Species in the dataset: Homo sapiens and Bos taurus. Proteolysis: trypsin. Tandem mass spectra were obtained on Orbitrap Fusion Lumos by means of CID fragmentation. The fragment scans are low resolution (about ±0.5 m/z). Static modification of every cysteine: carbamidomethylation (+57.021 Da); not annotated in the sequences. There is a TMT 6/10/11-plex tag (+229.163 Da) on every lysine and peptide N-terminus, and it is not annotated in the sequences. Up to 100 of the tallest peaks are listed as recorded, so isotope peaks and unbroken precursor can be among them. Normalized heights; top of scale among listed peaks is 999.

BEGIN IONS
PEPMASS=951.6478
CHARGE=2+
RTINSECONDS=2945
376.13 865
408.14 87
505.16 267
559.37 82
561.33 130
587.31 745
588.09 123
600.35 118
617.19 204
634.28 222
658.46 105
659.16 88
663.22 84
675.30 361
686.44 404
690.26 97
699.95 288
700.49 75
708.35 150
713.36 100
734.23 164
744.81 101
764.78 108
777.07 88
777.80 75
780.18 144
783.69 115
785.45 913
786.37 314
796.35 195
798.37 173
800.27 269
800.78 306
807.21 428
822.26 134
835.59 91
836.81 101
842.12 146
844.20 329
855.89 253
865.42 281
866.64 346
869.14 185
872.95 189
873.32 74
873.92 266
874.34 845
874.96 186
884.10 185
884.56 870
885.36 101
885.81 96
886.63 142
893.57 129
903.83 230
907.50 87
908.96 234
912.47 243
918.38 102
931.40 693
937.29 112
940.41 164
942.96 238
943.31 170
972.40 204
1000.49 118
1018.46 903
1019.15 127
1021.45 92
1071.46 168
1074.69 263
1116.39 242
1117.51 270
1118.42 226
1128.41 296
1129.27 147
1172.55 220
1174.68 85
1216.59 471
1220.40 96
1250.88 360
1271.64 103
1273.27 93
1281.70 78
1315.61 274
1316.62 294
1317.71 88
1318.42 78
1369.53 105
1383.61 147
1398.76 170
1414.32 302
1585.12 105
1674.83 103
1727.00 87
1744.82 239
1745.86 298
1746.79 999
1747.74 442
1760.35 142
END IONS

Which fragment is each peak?
376.13 y1, 559.37 a1 or y6++, 587.31 b1, 658.46 a2 or y8++, 686.44 b2, 785.45 b3, 786.37 b3 isotope, 884.56 b4, 885.36 b4 isotope, 931.40 y4, 1000.49 y5-H2O, 1018.46 y5, 1117.51 y6, 1118.42 y6 isotope, 1216.59 y7, 1315.61 y8

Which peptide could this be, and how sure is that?
1) KVVVSPTKK (very likely)

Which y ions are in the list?
y1, y4, y5, y6, y7 and y8.

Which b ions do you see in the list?
b1, b2, b3 and b4.